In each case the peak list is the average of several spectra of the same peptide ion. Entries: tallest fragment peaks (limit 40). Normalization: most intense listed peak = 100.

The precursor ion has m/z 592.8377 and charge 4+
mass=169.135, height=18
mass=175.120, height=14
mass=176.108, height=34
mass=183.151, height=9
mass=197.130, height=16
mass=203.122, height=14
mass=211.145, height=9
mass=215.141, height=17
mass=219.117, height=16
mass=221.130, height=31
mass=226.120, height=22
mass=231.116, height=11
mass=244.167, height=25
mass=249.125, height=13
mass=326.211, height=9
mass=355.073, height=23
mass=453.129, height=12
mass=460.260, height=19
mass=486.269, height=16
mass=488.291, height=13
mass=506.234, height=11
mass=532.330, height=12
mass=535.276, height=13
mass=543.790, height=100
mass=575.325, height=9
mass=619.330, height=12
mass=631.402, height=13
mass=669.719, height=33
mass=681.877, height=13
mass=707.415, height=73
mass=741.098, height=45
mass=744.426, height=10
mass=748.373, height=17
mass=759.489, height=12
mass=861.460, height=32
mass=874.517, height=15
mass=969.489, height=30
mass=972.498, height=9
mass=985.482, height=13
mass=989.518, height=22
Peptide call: FTILRPQSLFGPHDKVFIPR
Chance of being right: 0.90
Formula: C113H174N30O26
Calculated monoisotopic mass: 2367.3216 Da
Protein: Uncharacterized protein YbjS (ybjS, P75821)
Position in protein: 163-182
Organism: Escherichia coli
Order not shown by the fragments: L4-R5, P6-H13, K15-V16, F17-P19
Peaks accounted for: 175.12 (y1) | 221.13 (a2) | 231.12 (b2-H2O) | 249.13 (b2) | 532.33 (y4) | 631.40 (b5) | 669.72 (y17+++) | 707.42 (y18+++) | 741.10 (y19+++) | 759.49 (y6) | 874.52 (y7)

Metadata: The sample was taken from Escherichia coli. These are HCD spectra.